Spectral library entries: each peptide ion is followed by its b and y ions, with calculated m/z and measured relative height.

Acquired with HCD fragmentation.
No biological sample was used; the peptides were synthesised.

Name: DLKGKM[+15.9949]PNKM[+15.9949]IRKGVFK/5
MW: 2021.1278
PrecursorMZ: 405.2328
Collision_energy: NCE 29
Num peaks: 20
147.11 37 y(1)
197.13 3 y(3)²⁺
229.12 9 b(2)
294.18 15 y(2)
332.20 5 y(8)³⁺
345.19 10 b(6)²⁺
357.21 3 b(3)
374.90 5 y(9)³⁺
414.23 8 b(4)
424.28 23 y(7)²⁺
445.26 100 y(11)³⁺
450.27 11 y(4)
494.28 11 y(12)³⁺
497.80 16 y(8)²⁺
542.33 18 b(5)
555.98 25 y(14)³⁺
561.84 10 y(9)²⁺
598.68 7 y(15)³⁺
618.87 10 y(10)²⁺
667.39 12 y(11)²⁺

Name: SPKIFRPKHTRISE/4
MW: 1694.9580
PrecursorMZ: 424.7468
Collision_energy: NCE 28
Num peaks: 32
148.06 33 y(1)
157.10 36 b(3)²⁺
185.09 26 b(2)
235.09 13 y(2)
303.17 3 y(5)²⁺
313.19 5 b(3)
318.87 8 b(8)³⁺
348.18 2 y(3)
364.55 17 b(9)³⁺
365.22 11 b(6)²⁺
371.70 59 y(6)²⁺
398.24 8 b(10)³⁺
413.75 26 b(7)²⁺
424.24 16 y(10)³⁺
426.27 6 b(4)
450.27 28 b(11)³⁺
461.93 13 y(11)³⁺
477.80 45 b(8)²⁺
484.27 6 y(8)²⁺
487.96 16 b(12)³⁺
504.28 13 y(4)
504.63 86 y(12)³⁺
516.98 44 b(13)³⁺
536.98 100 y(13)³⁺
546.33 3 b(9)²⁺
562.32 5 y(9)²⁺
605.33 64 y(5)
635.85 28 y(10)²⁺
674.90 2 b(11)²⁺
692.40 53 y(11)²⁺
742.38 7 y(6)
756.44 14 y(12)²⁺

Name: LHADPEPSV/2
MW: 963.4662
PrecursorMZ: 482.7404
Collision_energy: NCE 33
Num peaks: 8
118.09 47 y(1)
205.12 30 y(2)
251.15 91 b(2)
302.17 92 y(3)
322.19 37 b(3)
437.21 90 b(4)
534.27 16 b(5)
663.31 100 b(6)

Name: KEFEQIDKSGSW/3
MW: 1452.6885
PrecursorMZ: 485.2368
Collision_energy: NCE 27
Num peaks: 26
205.10 29 y(1)
258.14 6 b(2)
267.63 3 b(4)²⁺
292.13 8 y(2)
331.66 10 b(5)²⁺
340.16 1 y(6)²⁺
349.15 1 y(3)
396.70 6 y(7)²⁺
405.21 14 b(3)
436.18 4 y(4)
460.73 1 y(8)²⁺
509.76 1 b(8)²⁺
534.26 30 b(4)
553.28 3 b(9)²⁺
564.28 18 y(5)
581.79 4 b(10)²⁺
598.78 3 y(10)²⁺
625.31 10 b(11)²⁺
662.31 53 b(5)
679.30 100 y(6)
775.40 7 b(6)
792.39 27 y(7)
890.43 7 b(7)
920.45 1 y(8)
1018.52 1 b(8)
1105.55 1 b(9)

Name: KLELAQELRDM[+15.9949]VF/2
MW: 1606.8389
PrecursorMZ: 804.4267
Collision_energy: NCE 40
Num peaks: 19
166.09 50 y(1)
242.19 100 b(2)
265.15 15 y(2)
371.23 87 b(3)
484.31 38 b(4)
541.32 10 b(9)²⁺
555.35 24 b(5)
598.84 32 b(10)²⁺
619.32 54 y(10)²⁺
672.35 5 b(11)²⁺
683.32 7 y(5)
796.40 53 y(6)
812.45 25 b(7)
925.44 18 y(7)
1053.50 26 y(8)
1124.54 35 y(9)
1196.66 32 b(10)
1237.62 12 y(10)
1366.67 11 y(11)